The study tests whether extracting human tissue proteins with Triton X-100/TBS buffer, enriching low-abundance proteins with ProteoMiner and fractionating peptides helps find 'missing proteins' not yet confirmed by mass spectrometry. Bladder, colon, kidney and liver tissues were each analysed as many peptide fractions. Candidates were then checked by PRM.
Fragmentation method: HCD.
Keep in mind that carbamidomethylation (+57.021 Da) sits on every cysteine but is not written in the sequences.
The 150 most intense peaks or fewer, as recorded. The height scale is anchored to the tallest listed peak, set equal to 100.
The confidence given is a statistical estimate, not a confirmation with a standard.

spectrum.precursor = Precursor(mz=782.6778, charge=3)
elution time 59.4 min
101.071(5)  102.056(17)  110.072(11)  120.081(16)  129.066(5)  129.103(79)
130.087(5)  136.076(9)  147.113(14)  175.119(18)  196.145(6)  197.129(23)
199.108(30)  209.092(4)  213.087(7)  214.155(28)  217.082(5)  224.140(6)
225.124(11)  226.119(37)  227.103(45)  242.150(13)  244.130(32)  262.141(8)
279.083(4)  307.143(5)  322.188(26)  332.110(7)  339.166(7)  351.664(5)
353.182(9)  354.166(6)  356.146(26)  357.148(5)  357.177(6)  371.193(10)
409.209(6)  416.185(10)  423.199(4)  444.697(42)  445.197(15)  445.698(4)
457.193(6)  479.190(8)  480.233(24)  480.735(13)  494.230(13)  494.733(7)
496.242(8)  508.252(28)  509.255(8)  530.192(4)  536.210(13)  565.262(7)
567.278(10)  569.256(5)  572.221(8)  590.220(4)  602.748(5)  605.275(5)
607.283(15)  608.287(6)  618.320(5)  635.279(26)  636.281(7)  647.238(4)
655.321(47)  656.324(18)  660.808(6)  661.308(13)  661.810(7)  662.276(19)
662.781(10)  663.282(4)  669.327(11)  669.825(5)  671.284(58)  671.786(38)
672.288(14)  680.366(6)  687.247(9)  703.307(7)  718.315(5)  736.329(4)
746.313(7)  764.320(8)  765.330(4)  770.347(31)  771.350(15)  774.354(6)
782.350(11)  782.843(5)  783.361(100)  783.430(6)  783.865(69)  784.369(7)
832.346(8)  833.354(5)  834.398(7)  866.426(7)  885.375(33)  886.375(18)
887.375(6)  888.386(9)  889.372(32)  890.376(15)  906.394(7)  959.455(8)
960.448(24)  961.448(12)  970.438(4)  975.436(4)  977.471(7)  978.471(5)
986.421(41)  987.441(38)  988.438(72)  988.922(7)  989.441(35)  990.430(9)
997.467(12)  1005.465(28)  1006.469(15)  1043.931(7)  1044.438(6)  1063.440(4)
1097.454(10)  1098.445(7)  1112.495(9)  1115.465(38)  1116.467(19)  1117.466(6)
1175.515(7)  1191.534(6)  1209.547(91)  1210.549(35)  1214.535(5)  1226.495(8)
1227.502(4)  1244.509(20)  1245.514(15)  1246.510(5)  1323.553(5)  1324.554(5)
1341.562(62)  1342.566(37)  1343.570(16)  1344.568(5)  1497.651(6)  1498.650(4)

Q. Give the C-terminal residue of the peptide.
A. That is arginine (R).

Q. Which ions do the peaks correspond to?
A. y1 at 175.119, y2 at 322.188, y3++ at 226.119, y4 at 508.252, y5 at 655.321, y6 at 770.347, y7 at 885.375, y8 at 986.421, y9 at 1115.465, y10 at 1244.509, y11 at 1341.562, y11++ at 671.284, y13 at 1497.651, b2 at 242.150, b3 at 371.193, b8 at 906.394, b9 at 1005.465, y9-H2O at 1097.454, y10-H2O at 1226.495, y11-H2O at 1323.553, y11-H2O++ at 662.276, y18-H2O++ at 1043.931, b2-H2O at 224.140, b2-NH3 at 225.124, b3-H2O at 353.182, b3-NH3 at 354.166, b5-H2O at 565.262, b6-NH3 at 703.307, b6-H2O++ at 351.664, b7-NH3 at 832.346, b7-H2O++ at 416.185, b8-H2O at 888.386, b8-NH3 at 889.372, b8-H2O++ at 444.697, b9-H2O++ at 494.230, b11-NH3 at 1214.535, b11-H2O++ at 607.283, a1 at 101.071, a2 at 214.155, a9 at 977.471, int(VP) at 197.129, int(EP-CO) at 199.108, int(EP-H2O) at 209.092, int(PD) at 213.087, int(TD) at 217.082, int(EP) at 227.103, int(TDD) at 332.110, int(PEE) at 356.146, int(HEGV) at 423.199, int(PEET) at 457.193, int(EPDH) at 479.190, int(PDHEG) at 536.210, int(PEETD) at 572.221, int(PDHEGV) at 635.279, int(PEETDD) at 687.247, E immonium at 102.056, H immonium at 110.072, F immonium at 120.081, int(PEE) isotope at 357.148, b8-H2O++ isotope at 445.197, b8-H2O++ 2nd isotope at 445.698, b9-H2O++ isotope at 494.733, y4 isotope at 509.255, int(PDHEGV) isotope at 636.281, y5 isotope at 656.324, y11-H2O++ isotope at 662.781, y11-H2O++ 2nd isotope at 663.282, y11++ isotope at 671.786, y11++ 2nd isotope at 672.288, y6 isotope at 771.350, b7-NH3 isotope at 833.354, y7 isotope at 886.375, y7 2nd isotope at 887.375, b8-NH3 isotope at 890.376, a9 isotope at 978.471, b9 isotope at 1006.469, y18-H2O++ isotope at 1044.438, y9 isotope at 1116.467, y9 2nd isotope at 1117.466, y10-H2O isotope at 1227.502, y10 isotope at 1245.514, y10 2nd isotope at 1246.510, y11-H2O isotope at 1324.554, y11 isotope at 1342.566, y11 2nd isotope at 1343.570, y11 3rd isotope at 1344.568, y13 isotope at 1498.650

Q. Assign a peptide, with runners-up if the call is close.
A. QLEPDHEGVPEETDDFGEFR 99%

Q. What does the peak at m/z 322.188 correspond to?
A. m/z 322.188 is identified as y2, representing the last 2 residues (FR), charge 1+.

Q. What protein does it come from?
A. Transportin-3 (TNPO3, Q9Y5L0), residues 381 to 400.

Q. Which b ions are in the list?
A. b2, b3, b8 and b9.